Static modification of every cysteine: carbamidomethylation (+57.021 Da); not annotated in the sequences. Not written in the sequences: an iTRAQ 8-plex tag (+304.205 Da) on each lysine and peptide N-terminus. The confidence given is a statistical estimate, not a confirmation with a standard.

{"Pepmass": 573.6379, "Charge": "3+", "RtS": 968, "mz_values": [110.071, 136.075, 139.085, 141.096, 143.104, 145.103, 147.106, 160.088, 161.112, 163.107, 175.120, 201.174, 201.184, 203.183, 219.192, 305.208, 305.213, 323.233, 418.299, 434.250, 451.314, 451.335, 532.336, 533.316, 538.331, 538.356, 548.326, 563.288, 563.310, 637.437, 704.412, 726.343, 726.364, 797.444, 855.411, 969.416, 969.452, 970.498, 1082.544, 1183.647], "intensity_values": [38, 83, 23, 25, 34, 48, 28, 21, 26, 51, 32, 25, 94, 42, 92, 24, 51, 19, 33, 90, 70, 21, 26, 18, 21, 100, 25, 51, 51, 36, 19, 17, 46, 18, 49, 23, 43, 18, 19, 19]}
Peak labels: 538.356 y2; 434.250 b1; 136.075 Imm-Y; 451.314 y1; 305.213 whole tag; 563.288 b2; 855.411 b4; 726.364 b3; 969.452 b5; 1082.544 b6
Assignment: EEYENLVSK [99%]
Mods: only the fixed ones
Error: -24.9 ppm
Backbone bonds with an ion: 8 of 8
Measured neutral mass: 1717.892 Da
Order not shown by the fragments: none

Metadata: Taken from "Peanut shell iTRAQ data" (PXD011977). The sample derives from Arachis hypogaea. Sample conditions: run type: fraction series; material: shell; extract: high-pH reversed-phase peptide fraction; itraq channels: mixed treatment conditions. Digest: trypsin. Recorded on TripleTOF 5600.